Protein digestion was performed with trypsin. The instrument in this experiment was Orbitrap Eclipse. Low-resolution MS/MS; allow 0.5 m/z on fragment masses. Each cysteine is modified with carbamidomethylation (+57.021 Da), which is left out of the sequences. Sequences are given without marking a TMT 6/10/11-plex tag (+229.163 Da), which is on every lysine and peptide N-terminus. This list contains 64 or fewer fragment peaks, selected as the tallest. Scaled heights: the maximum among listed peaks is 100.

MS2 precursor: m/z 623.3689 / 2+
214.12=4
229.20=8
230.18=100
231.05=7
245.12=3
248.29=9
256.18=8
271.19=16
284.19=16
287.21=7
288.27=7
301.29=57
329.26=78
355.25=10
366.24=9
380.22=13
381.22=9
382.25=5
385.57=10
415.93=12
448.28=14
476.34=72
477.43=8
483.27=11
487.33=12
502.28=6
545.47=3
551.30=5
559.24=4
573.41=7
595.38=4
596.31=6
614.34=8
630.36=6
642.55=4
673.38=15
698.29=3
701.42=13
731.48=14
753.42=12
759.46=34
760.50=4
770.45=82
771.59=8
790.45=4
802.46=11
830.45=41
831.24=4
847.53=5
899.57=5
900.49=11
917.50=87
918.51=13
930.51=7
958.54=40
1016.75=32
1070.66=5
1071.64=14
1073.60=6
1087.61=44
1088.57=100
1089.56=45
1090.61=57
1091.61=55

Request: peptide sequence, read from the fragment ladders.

For the precursor at m/z 623.3689 in charge state 2+, the neutral mass is 1244.723 Da.

y series, C-terminal residue first, counted from water plus a proton (19.018):
y2 288.27: +269.25 = a gap that fits L/I + R (order open)
y4 487.33: +199.06 = a gap that fits A + Q (order open)
y5 673.38: +186.05 = W
y6 770.45: +97.07 = P
y7 917.50: +147.05 = F
The whole peptide (MH+) lies 328.23 above the last y ion, matching V with the terminal +229.16

b series from the N-terminal end, starting value H+ (1.007):
b1 329.26: +328.25 = V with the terminal +229.16
b2 476.34: +147.08 = F
b3 573.41: +97.07 = P
b4 759.46: +186.05 = W
b5 830.45: +70.99 = A
b6 958.54: +128.09 = Q
b7 1071.64: +113.10 = L/I
From the last b ion to the whole peptide (MH+ - H2O): 156.08 = R

Match: VFPWAQIR, calculated mass 1244.723 Da. These steps cannot tell L from I.

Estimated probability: 0.99
Fragment matches: {"288.27": "y2 +IR", "487.33": "y4 +AQ", "673.38": "y5 +W", "770.45": "y6 +P", "917.50": "y7 +F", "329.26": "b1 +V", "476.34": "b2 +F", "573.41": "b3 +P", "759.46": "b4 +W", "830.45": "b5 +A", "958.54": "b6 +Q", "1071.64": "b7 +I", "271.19": "y2-NH3", "753.42": "y6-NH3", "899.57": "y7-H2O", "900.49": "y7-NH3", "301.29": "a1", "448.28": "a2", "545.47": "a3", "731.48": "a4", "802.46": "a5", "930.51": "a6", "614.34": "prec-H2O^2", "477.43": "b2+i", "760.50": "b4+i", "771.59": "y6+i", "918.51": "y7+i"}